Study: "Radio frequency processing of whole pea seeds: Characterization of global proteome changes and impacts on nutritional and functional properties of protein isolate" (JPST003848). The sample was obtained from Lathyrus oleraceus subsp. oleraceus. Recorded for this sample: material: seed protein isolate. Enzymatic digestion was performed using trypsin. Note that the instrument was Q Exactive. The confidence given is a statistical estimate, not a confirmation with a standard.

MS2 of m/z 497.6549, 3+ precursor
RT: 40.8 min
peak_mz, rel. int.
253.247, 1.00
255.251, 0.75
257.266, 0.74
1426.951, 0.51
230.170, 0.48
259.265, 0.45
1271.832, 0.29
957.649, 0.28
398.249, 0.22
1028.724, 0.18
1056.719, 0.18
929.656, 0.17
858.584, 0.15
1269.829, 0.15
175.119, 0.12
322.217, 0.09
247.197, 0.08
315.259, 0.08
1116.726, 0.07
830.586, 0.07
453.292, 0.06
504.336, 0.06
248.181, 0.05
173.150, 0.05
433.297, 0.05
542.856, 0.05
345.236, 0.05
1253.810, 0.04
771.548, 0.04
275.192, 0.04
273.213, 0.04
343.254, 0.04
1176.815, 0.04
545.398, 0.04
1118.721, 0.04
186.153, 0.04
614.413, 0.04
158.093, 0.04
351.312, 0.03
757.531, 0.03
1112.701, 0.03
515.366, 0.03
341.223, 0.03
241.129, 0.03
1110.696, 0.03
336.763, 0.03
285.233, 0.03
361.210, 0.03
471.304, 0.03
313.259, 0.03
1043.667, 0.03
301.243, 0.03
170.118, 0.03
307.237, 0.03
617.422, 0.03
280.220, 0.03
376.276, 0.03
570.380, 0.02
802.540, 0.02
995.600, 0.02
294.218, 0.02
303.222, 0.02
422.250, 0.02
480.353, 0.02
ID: (+229.16)-IK(+229.16)GTVVLM(+15.99)R
Certainty: 0.90
Lower-ranked matches: n/a
Modified residues: a TMT 6/10/11-plex tag on the N-terminus, a TMT 6/10/11-plex tag on K2 and oxidation on M8
Calculated mass: 1489.9420 Da
Precursor error: +0.6 ppm
Matched intensity: 24%
Cleavages seen: 6 of 8
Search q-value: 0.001
Measured neutral mass: 1489.943 Da
Residues the ladder does not order: K2-G3, L7-M8
Fragment matches: y1-NH3 = 158.093 | y1 = 175.119 | cleaved tag = 230.170 | a1 = 315.259 | b1 = 343.254 | b3 = 757.531 | a4 = 830.586 | b4 = 858.584 | a5 = 929.656 | b5 = 957.649 | a6 = 1028.724 | b6 = 1056.719